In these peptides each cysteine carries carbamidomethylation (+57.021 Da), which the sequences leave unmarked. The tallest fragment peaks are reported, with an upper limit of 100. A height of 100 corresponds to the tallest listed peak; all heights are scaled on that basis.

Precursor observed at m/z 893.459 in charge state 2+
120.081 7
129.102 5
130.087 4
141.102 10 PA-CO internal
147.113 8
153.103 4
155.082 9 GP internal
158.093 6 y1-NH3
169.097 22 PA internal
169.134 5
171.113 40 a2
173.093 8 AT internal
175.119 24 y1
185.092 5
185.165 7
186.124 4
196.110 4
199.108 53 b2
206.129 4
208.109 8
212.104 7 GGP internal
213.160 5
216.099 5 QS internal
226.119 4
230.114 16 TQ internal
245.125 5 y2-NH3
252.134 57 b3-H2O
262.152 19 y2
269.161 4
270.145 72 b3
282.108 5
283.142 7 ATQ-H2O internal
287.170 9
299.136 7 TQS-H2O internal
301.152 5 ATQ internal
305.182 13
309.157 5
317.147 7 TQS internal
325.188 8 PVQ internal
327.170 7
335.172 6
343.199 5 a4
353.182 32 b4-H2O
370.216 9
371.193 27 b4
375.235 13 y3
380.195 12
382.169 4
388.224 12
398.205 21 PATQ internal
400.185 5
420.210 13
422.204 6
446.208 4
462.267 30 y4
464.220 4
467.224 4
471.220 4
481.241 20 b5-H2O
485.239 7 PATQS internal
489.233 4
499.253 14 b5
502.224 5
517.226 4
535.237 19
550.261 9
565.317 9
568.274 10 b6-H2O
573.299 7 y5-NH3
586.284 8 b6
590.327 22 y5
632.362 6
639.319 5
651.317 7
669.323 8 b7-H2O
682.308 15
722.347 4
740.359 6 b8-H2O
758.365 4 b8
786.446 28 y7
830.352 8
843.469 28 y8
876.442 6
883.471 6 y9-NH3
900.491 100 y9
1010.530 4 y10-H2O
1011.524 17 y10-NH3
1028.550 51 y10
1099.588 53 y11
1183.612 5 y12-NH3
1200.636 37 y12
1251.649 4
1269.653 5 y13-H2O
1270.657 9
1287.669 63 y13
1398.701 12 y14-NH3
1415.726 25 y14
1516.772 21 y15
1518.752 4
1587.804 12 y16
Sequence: TPATQSTAQGGPVQSLSR
Match confidence: 99%
Elemental formula: C73H124N24O28
Theoretical neutral mass: 1784.9017 Da
Bonds covered: 15 of 17
Species: Proteus mirabilis

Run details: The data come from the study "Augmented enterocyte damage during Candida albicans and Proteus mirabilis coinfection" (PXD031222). The study covers Candida albicans and Proteus mirabilis HI4320. Experimental condition: strain: HI4320; medium: KBM cell culture medium; treatment: none (unconditioned medium); time: 5 h. Digestion of the proteins employed trypsin. MS instrument: Q Exactive HF.